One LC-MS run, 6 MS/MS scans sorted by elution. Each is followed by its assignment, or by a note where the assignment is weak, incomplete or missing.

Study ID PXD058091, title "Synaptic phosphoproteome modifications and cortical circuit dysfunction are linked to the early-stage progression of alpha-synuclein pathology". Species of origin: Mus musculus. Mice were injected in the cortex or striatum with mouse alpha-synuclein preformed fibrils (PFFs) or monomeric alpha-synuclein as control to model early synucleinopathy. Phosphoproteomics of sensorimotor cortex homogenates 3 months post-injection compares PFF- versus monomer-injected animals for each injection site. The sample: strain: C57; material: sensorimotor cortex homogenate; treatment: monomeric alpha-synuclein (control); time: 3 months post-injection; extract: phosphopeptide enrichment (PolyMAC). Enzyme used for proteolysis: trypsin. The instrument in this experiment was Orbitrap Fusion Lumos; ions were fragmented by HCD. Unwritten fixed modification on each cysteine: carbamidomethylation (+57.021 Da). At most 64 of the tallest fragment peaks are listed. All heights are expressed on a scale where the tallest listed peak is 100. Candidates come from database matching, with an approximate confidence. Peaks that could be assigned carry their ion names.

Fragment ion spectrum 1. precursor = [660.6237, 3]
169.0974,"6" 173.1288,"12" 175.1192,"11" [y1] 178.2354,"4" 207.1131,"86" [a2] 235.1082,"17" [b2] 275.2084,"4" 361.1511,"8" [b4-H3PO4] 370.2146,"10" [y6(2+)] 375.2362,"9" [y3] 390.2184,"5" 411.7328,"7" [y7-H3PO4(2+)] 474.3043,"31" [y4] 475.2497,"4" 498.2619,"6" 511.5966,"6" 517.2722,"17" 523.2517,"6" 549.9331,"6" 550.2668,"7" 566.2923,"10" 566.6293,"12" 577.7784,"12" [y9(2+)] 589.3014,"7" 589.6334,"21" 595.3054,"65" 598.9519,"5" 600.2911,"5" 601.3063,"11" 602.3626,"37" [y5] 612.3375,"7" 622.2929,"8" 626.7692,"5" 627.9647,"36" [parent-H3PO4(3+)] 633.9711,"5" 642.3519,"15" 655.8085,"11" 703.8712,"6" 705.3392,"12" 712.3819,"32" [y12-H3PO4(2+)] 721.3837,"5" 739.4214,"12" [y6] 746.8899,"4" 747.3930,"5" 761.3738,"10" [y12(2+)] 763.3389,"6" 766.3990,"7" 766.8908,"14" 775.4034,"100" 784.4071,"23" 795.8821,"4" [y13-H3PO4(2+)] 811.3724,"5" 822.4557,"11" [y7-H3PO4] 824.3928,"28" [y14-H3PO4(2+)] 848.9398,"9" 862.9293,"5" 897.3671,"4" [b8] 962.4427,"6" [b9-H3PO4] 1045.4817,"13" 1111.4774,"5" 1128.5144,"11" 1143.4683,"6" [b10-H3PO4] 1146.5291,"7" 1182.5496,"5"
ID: SFGS[Phospho]PNRAYT[Phospho]HQVVTR
Confidence in the match: almost certain

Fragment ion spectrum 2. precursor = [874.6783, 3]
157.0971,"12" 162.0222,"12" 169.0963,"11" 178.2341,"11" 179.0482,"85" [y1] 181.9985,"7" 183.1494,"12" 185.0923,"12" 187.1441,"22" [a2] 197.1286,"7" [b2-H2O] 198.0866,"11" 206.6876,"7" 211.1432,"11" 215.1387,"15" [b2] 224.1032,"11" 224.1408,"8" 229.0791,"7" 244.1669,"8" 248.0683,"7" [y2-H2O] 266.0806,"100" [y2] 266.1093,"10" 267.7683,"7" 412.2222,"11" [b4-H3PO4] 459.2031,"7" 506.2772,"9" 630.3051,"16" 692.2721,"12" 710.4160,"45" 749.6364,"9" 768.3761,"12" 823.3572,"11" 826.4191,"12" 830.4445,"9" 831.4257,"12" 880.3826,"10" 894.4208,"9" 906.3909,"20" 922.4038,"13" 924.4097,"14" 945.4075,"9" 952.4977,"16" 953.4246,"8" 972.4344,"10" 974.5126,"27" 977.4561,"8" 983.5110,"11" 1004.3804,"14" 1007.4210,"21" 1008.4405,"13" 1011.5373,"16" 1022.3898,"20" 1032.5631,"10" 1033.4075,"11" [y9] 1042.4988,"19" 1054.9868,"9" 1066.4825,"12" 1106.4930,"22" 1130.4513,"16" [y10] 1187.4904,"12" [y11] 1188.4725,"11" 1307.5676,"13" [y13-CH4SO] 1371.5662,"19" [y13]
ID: TLS[Phospho]QS[Phospho]SESGTLPSGPPGHTM[Oxidation]EVSC
Confidence in the match: less likely
Also possible: TLS[Phospho]QSS[Phospho]ESGTLPSGPPGHTM[Oxidation]EVSC [less likely]; TLS[Phospho]QSSES[Phospho]GTLPSGPPGHTM[Oxidation]EVSC [less likely]; TLS[Phospho]QSSESGT[Phospho]LPSGPPGHTM[Oxidation]EVSC [less likely]

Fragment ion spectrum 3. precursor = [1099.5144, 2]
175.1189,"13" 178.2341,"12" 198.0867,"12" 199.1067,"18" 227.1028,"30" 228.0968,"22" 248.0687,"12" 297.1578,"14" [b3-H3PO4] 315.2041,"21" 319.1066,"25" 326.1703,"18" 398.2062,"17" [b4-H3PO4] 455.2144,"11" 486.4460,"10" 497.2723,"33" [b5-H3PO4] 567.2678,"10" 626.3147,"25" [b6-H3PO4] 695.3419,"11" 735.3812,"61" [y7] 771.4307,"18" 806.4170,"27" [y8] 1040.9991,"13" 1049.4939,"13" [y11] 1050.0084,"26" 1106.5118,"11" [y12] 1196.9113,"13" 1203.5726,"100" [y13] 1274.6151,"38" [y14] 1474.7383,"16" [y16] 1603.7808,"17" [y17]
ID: T[Phospho]VNTVESLAPGGADAPGPAEHK
Confidence in the match: more likely than not
Also possible: TVNT[Phospho]VESLAPGGADAPGPAEHK [less likely]

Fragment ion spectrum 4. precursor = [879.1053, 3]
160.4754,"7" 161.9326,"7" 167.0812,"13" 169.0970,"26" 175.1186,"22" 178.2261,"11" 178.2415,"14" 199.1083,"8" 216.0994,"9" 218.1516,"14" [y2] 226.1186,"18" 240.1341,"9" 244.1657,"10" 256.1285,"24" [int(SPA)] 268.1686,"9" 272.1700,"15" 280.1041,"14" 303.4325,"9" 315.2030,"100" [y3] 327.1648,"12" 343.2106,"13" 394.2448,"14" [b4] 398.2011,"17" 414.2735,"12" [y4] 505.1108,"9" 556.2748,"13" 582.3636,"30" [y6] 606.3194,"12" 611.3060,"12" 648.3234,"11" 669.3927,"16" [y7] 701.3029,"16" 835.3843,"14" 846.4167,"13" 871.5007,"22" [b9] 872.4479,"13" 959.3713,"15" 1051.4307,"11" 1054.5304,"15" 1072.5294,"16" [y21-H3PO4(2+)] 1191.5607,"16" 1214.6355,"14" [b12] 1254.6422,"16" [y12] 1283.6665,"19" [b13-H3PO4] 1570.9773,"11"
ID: KPPAPPSPVQSQS[Phospho]PSTNWSPAVPAK
Confidence in the match: more likely than not
Also possible: KPPAPPSPVQS[Phospho]QSPSTNWSPAVPAK [less likely]

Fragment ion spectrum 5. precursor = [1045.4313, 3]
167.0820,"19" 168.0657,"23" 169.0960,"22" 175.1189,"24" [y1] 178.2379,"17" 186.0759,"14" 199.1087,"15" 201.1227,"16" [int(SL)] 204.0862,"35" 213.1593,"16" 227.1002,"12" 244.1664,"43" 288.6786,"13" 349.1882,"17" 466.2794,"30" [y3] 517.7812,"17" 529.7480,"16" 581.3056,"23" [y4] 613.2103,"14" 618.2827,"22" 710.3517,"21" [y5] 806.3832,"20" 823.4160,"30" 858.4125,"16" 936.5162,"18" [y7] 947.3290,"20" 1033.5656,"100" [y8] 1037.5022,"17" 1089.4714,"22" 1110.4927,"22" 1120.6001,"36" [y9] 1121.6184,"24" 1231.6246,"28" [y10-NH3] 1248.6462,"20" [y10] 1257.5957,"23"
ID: GFNGCDS[Phospho]PEPDGEDSLEQSPLLEDKYR
Confidence in the match: more likely than not
Also possible: GFNGCDSPEPDGEDS[Phospho]LEQSPLLEDKYR [less likely]

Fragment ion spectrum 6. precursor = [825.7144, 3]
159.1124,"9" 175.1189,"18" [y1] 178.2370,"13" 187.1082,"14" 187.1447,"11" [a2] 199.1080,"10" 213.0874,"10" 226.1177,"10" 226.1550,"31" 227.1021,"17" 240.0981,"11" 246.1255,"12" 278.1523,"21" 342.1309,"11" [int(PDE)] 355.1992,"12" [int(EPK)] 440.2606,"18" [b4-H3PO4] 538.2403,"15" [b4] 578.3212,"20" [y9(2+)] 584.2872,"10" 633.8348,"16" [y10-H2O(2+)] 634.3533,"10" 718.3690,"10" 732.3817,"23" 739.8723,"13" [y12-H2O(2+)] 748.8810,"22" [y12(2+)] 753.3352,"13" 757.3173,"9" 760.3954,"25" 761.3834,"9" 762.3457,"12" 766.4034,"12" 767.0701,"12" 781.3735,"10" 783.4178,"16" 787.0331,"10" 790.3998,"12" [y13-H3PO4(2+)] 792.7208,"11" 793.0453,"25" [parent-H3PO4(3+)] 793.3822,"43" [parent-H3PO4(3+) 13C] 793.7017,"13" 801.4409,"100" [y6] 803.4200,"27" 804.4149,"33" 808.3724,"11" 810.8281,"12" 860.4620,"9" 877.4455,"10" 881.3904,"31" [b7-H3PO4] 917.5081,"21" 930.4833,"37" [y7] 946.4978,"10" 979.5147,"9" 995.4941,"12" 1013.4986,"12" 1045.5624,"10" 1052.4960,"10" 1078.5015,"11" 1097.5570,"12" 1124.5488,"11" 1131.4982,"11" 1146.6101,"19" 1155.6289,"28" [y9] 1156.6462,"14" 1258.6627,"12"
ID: TIRS[Phospho]PYT[Phospho]PDEPKEPIWVMR
Confidence in the match: highly likely